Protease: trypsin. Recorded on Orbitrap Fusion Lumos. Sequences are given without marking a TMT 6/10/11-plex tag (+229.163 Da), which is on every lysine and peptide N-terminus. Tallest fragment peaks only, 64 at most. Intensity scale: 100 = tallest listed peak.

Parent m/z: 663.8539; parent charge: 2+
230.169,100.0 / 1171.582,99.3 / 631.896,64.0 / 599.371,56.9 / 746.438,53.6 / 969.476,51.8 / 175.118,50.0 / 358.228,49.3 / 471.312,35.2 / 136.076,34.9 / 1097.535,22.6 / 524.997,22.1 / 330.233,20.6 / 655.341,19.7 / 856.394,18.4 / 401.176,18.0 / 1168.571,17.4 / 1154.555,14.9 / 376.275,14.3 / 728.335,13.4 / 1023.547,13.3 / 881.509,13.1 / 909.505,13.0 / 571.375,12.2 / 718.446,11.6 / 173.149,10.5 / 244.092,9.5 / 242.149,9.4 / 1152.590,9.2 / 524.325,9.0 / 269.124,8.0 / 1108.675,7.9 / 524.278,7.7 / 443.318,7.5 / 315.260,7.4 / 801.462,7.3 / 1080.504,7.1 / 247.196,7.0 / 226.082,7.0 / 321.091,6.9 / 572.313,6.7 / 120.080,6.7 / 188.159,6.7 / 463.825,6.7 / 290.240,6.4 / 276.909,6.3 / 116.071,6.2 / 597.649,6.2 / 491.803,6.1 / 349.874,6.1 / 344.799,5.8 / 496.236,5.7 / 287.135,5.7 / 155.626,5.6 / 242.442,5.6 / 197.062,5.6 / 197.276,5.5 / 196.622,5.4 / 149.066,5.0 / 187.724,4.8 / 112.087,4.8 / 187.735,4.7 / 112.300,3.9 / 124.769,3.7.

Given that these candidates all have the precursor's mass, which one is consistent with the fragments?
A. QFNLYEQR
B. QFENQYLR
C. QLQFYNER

C, peptide QLQFYNER. Series b and y, matched ions: 4 for A, 4 for B and 11 for C.

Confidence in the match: 99%
Fragment matches:
* 112.087 = imm(R-NH3)
* 120.080 = imm(F)
* 136.076 = imm(Y)
* 175.118 = y1
* 226.082 = int NE-H2O
* 230.169 = whole tag
* 242.149 = int LQ
* 244.092 = int NE
* 287.135 = y2-NH3
* 330.233 = a1
* 358.228 = b1
* 401.176 = y3-NH3
* 443.318 = a2
* 471.312 = b2
* 571.375 = a3
* 599.371 = b3
* 655.341 = precursor-NH3²⁺
* 718.446 = a4
* 728.335 = y5
* 746.438 = b4
* 856.394 = y6
* 881.509 = a5
* 909.505 = b5
* 969.476 = y7
* 1023.547 = b6
* 1152.590 = b7